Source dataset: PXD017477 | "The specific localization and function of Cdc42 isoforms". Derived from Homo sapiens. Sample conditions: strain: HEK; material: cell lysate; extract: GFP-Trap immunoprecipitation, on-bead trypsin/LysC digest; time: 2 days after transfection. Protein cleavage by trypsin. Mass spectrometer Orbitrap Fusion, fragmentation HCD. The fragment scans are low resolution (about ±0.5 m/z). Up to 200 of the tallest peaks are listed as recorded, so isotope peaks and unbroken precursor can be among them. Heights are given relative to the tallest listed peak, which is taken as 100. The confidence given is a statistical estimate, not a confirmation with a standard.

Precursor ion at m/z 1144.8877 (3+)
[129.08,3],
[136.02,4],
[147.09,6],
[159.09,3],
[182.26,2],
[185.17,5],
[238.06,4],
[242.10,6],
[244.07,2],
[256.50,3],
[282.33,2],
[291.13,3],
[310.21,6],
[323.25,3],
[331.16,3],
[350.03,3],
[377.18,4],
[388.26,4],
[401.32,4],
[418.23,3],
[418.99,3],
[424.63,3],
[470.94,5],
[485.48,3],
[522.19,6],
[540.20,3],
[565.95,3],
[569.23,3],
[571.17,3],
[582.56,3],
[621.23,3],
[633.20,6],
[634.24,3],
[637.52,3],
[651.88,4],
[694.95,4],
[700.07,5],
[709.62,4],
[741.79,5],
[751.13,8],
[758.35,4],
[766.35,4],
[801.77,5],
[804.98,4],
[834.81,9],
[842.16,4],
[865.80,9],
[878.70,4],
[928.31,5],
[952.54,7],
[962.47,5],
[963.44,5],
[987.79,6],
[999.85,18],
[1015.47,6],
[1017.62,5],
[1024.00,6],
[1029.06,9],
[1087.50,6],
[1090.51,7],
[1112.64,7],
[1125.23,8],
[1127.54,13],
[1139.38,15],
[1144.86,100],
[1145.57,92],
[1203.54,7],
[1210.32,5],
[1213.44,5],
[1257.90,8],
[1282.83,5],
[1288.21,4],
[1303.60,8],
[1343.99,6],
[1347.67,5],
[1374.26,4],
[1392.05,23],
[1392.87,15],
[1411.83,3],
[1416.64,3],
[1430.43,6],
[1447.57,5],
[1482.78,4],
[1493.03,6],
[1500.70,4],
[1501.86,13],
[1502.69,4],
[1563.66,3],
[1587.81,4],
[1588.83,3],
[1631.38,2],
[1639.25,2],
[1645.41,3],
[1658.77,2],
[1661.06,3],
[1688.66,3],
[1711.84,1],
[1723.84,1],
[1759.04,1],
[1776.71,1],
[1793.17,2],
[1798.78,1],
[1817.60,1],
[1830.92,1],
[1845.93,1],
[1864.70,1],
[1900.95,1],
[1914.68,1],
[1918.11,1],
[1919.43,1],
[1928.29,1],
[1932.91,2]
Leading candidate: SSSSSSQPEHSAMLVSTAASPSLIKETTTGYYK (near certain, 99%)
Chemical formula: C146H234N38O55S
Precursor mass error: +0.3 ppm
Bond coverage: 19 of 32
Protein's organism: Homo sapiens
Order taken from the database: S6-Q7, P8-H10, S11-M13, S22-L23, E26-G30
Assignments:
147.09 → y1
310.21 → y2
962.47 → y8
1090.51 → y9
1203.54 → y10
1500.70 → y13
751.13 → y13++
1587.81 → y14
1658.77 → y15
865.80 → y16++
1830.92 → y17
1918.11 → y18
1210.32 → y23++
1392.05 → y26++
928.31 → y26+++
999.85 → y28+++
1029.06 → y29+++
1303.60 → b13
1416.64 → b14
758.35 → b15++
801.77 → b16++
1845.93 → b19
1932.91 → b20
1015.47 → b21++
987.79 → b30+++
129.08 → y1-H2O
1482.78 → y13-H2O
1711.84 → y16-H2O
1900.95 → y18-NH3
244.07 → b3-H2O
331.16 → b4-H2O
418.23 → b5-H2O
633.20 → b7-H2O
136.02 → imm(Y)
1588.83 → y14 isotope